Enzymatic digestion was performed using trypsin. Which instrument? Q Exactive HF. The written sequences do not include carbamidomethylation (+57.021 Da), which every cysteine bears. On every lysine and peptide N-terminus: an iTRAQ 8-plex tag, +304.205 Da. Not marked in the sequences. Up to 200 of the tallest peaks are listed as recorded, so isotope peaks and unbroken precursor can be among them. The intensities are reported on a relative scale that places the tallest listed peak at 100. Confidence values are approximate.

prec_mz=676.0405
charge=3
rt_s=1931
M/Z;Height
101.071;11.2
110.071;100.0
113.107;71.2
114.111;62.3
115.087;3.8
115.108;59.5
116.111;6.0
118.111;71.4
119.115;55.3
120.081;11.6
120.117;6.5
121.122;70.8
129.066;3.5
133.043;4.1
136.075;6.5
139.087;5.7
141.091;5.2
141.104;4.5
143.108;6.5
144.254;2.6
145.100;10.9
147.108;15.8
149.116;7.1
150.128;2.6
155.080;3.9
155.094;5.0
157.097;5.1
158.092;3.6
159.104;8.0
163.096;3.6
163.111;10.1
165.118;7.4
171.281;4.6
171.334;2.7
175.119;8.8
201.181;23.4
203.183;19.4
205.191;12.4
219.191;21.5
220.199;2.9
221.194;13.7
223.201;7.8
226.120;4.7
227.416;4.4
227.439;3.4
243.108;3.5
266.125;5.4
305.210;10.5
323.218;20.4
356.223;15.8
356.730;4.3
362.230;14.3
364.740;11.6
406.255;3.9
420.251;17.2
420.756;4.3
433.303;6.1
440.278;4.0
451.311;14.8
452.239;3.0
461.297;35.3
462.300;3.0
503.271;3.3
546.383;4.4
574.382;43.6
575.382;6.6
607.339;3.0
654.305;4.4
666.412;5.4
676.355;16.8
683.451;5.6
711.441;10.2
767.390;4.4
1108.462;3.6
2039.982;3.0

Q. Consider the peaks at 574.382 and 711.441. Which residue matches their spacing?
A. Difference 137.059, in line with histidine (H) (residue mass 137.059).

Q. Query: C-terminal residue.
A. Residue: lysine (K).

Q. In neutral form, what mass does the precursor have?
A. 2025.100 Da, i.e. (m/z − 1.00728) × 3.

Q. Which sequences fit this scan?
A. GVLHQFSGTETNK, 98%

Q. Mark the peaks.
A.
| m/z | ion |
|---|---|
| 451.311 | y1 |
| 666.412 | y3 |
| 362.230 | b1 |
| 461.297 | b2 |
| 574.382 | b3 |
| 711.441 | b4 |
| 356.223 | b4++ |
| 420.251 | b5++ |
| 607.339 | b9-H2O++ |
| 433.303 | a2 |
| 546.383 | a3 |
| 101.071 | immonium Q |
| 110.071 | immonium H |
| 305.210 | tag ion |
| 113.107 | tag reporter |
| 114.111 | tag reporter |
| 115.108 | tag reporter |
| 116.111 | tag reporter |
| 118.111 | tag reporter |
| 119.115 | tag reporter |
| 120.117 | tag reporter |
| 121.122 | tag reporter |
| 420.756 | b5++ 13C |
| 462.300 | b2 13C |
| 575.382 | b3 13C |

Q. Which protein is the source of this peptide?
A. Adenylate kinase 4, mitochondrial (AK4, A0A8C2QT98), residues 271 to 283; number of other genes with the same peptide: 1.

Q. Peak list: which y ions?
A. y1 and y3.

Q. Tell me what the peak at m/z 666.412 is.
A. m/z 666.412 is y3: the last 3 residues (TNK), charge 1+.